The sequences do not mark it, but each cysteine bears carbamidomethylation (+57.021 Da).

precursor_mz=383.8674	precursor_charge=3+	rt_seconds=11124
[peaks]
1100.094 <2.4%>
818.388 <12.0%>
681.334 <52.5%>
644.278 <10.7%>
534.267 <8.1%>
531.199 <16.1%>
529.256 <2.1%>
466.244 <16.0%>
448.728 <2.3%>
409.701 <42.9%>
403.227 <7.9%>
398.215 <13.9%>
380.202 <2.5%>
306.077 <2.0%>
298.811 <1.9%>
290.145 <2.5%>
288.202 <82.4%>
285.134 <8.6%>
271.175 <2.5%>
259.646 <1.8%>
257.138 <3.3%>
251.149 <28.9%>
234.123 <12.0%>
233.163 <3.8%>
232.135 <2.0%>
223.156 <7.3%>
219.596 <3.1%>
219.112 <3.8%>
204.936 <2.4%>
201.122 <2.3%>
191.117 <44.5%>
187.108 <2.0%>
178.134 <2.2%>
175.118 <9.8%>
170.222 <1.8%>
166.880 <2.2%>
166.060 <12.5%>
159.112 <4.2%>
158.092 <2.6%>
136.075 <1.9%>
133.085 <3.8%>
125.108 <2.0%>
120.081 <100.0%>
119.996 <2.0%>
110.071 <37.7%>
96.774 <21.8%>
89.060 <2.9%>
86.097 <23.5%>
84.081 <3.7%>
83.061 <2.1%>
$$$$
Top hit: AFLHFMDLR
Assignment confidence: 99%
PTMs: none; Formula: C54H80N14O12S; Theoretical neutral mass: 1148.5801 Da; Precursor mass error: +0.2 ppm; Share of listed intensity explained: 82%; Bond coverage: 7 of 8; Observed mass: 1148.580 Da; Order not shown by the fragments: A1-F2
Fragment ions:
y1 175.12
y2 288.20
y3 403.23
y4 534.27
y5 681.33
y6 818.39
y6++ 409.70
y7++ 466.24
b2 219.11
y1-NH3 158.09
y2-NH3 271.18
a2 191.12
internal LH-CO 223.16
internal LH 251.15
internal HF-CO 257.14
internal HF 285.13
internal FLH 398.22
internal LHFM 529.26
internal HFMD 531.20
imm(L/I) 86.10
imm(H) 110.07
imm(F) 120.08

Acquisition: The proteins had been digested by trypsin. Recorded with HCD fragmentation (instrument: Q Exactive).